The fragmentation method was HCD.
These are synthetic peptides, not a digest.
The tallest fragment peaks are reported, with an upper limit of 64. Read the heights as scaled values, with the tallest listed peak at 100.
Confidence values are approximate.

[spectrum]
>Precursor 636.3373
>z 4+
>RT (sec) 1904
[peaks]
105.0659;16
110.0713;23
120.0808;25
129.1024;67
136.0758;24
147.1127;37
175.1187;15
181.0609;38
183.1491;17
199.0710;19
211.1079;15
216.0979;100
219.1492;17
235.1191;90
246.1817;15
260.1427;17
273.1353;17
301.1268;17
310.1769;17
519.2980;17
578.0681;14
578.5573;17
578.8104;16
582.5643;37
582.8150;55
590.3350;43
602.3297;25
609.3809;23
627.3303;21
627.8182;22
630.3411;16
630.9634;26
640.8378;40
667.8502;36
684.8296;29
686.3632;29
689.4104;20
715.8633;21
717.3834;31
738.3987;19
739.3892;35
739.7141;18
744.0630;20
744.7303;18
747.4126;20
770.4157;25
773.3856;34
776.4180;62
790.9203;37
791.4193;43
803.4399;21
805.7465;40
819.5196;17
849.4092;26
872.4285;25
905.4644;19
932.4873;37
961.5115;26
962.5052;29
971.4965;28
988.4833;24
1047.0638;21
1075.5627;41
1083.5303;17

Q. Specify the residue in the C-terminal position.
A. Lysine, i.e. K.

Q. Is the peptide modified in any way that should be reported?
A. Yes; carbamidomethylation on C20.

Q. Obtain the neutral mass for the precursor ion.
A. In daltons, 2541.320, from (m/z − 1.00728) × 4.

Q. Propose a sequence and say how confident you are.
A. SQPHTKPSVFVMKNGTNVAC[+57.0215]LVK
Assignment confidence: firm, 99%

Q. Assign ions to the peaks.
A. 147.11 is y1, 246.18 is y2, 519.30 is y4, 590.34 is y5, 689.41 is y6, 803.44 is y7, 961.51 is y9, 1075.56 is y10, 602.33 is y11^2+, 667.85 is y12^2+, 717.38 is y13^2+, 790.92 is y14^2+, 932.49 is y17^2+, 1047.06 is y19^2+, 744.06 is y20^3+, 582.56 is y21^4+, 216.10 is b2, 776.42 is b7, 962.51 is b9, 791.42 is b14^2+, 129.10 is y1-18, 199.07 is b2-17, 1083.53 is b20-18^2+, 235.12 is internal-PH, 260.14 is internal-MK, 110.07 is H immonium, 120.08 is F immonium, 582.82 is y21^4+ isotope